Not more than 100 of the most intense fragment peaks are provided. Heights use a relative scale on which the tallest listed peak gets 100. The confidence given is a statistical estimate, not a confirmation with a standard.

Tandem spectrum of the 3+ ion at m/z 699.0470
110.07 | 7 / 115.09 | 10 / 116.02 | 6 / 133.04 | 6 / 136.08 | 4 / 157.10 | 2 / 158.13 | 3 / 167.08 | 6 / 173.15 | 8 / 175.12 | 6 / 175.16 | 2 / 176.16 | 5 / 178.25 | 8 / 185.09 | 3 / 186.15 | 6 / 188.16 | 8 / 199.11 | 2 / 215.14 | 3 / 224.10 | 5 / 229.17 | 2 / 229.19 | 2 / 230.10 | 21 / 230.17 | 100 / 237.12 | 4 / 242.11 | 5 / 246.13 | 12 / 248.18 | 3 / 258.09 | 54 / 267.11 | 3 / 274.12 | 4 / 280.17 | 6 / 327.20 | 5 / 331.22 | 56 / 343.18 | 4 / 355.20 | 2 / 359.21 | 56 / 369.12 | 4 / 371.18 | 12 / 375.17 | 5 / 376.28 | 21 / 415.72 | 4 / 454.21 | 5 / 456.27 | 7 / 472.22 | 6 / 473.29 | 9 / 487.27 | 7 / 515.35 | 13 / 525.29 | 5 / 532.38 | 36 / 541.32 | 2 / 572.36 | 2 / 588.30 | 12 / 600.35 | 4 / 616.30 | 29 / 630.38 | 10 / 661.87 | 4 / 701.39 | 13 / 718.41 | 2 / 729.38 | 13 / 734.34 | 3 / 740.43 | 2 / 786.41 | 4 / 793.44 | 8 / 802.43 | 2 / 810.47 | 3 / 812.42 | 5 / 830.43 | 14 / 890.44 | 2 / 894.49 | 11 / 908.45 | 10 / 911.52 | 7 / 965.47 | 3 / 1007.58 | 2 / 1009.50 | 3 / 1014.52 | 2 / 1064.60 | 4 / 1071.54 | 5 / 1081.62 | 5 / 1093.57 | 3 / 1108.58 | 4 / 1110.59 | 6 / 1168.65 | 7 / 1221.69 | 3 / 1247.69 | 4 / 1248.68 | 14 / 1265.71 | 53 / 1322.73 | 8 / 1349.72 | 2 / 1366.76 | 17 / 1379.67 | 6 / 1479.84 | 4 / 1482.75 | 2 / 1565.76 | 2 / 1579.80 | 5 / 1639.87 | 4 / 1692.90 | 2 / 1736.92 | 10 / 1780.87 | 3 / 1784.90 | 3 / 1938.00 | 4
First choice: (+229.16)-EPC(+57.02)ITPSGITYDRK(+229.16) (0.99)
Modifications: a TMT 6/10/11-plex tag on the N-terminus, carbamidomethylation on C3 and a TMT 6/10/11-plex tag on K14; Molecular formula: C86[13C]8H153N21[15N]2O28S; Theoretical neutral mass: 2094.1185 Da; Precursor mass error: +0.3 ppm; Share of listed intensity explained: 76%; Bond coverage: 12 of 13; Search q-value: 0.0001; Source protein: E3 ubiquitin-protein ligase CHIP (STUB1, Q9UNE7); Organism: Homo sapiens
Peak labels: 230.17 whole tag, 331.22 a1, 359.21 b1, 258.09 internal-PC(+57.02), 1265.71 y9, 532.38 y2, 616.30 b3, 376.28 y1, 230.10 internal-PC(+57.02)-28, 1366.76 y10, 830.43 b5, 1248.68 y9-17, 701.39 a4, 729.38 b4, 515.35 y2-17, 371.18 internal-PC(+57.02)I, 588.30 a3, 246.13 internal-C(+57.02)I-28, 894.49 y5-17, 1736.92 y13, 630.38 y3-17, 793.44 y4-17, 456.27 b2, 911.52 y5, 1168.65 y8, 133.04 imm(C(cam)), 167.08 internal-PS-18, 472.22 internal-PC(+57.02)IT, 242.11 internal-PSG, 1081.62 y7, 375.17 internal-C(+57.02)IT, 1071.54 b8, 812.42 b5-18, 224.10 internal-PSG-18, 1639.87 y12, 1479.84 y11, 274.12 internal-C(+57.02)I, 136.08 imm(Y), 1064.60 y7-17, 1247.69 y9-18, 215.14 internal-IT, 185.09 internal-PS, 810.47 y4, 157.10 internal-PS-28, 802.43 a5, 355.20 internal-PSGI, 1007.58 y6-17, 1349.72 y10-17, 740.43 y11^2, 199.11 internal-TP, 541.32 y7^2

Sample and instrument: This one is from Homo sapiens. The sample: material: secretome (cell culture supernatant). Proteolysis: trypsin. Acquired on Q Exactive.